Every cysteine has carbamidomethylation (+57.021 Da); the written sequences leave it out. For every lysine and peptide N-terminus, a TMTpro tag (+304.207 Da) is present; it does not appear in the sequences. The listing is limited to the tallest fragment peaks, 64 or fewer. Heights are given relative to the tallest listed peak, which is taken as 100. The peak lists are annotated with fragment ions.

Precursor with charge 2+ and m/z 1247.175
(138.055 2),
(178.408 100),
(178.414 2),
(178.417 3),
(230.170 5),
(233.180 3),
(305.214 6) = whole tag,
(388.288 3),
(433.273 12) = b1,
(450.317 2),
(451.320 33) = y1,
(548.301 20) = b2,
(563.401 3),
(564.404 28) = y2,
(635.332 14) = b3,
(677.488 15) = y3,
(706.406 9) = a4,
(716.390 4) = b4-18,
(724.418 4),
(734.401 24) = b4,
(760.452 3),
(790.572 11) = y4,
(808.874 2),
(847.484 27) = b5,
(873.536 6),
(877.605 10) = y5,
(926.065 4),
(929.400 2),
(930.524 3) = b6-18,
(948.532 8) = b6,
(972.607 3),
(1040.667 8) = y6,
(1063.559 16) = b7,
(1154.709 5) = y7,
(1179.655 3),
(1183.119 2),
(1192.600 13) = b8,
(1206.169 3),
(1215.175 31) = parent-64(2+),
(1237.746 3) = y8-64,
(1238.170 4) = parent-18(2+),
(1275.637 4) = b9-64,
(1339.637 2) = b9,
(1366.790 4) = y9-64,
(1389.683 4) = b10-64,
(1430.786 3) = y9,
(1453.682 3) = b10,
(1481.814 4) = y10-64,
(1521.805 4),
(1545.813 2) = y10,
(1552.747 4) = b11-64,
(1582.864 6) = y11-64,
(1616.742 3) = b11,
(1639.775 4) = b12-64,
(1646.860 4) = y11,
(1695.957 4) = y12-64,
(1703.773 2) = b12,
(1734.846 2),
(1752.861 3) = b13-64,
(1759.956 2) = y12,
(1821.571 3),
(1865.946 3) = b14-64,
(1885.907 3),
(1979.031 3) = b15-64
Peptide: QDSVITDEM[+15.9949]NYSLILK (high, 99%)
Theoretical neutral mass: 2492.3329 Da
Intensity explained: 68%
Cleavages seen: 15 of 15
From protein: Glutamate--cysteine ligase catalytic subunit (GCLC, P48506)
Species: Homo sapiens

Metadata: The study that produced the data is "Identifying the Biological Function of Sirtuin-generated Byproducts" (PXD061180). The sample comes from Homo sapiens. The proteins were cleaved with trypsin. The mass spectrometer used was Orbitrap Fusion Lumos, with HCD as the fragmentation method.